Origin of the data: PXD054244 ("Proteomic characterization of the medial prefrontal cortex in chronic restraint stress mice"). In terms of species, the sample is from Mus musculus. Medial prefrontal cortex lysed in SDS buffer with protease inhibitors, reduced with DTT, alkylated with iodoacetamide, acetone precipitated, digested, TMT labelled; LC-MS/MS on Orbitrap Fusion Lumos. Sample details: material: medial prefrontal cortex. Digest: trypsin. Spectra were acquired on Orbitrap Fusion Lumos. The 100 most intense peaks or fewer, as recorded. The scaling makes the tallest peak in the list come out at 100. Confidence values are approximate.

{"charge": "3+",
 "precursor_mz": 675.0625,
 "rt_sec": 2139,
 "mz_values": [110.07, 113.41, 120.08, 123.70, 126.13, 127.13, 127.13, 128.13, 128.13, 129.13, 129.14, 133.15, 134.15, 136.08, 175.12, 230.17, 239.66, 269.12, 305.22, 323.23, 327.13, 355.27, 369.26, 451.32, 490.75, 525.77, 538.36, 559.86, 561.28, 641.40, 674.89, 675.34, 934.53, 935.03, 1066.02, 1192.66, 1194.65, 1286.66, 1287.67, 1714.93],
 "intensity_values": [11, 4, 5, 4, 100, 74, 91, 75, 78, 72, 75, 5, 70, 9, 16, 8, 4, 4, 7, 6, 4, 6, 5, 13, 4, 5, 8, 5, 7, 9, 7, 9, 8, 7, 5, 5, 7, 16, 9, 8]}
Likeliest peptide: (tmtpro)-K(tmtpro)PGNIYYLYQR
ID confidence: 90%
Modified residues: a TMTpro tag on the N-terminus and a TMTpro tag on K1; Formula: C83[13C]14H149N19[15N]4O23; Error: +5.4 ppm; Share of listed intensity explained: 83%; Cleavages seen: 4 of 10; Source protein: Uncharacterized protein C1orf50 homolog (Q5EBG8); Residues: 115-125; Species: Mus musculus; Neutral mass: 2022.166 Da
Peak identities: reporter = 126.13; reporter = 127.13; reporter = 128.13; reporter = 128.13; reporter = 129.14; reporter = 127.13; reporter = 129.13; reporter = 134.15; y1+ = 175.12; y10+ = 1286.66; b6++ = 641.40; y10+ isotope = 1287.67; imm(Y) = 136.08; whole tag = 305.22; b5++ = 559.86; b1++ = 369.26; reporter = 133.15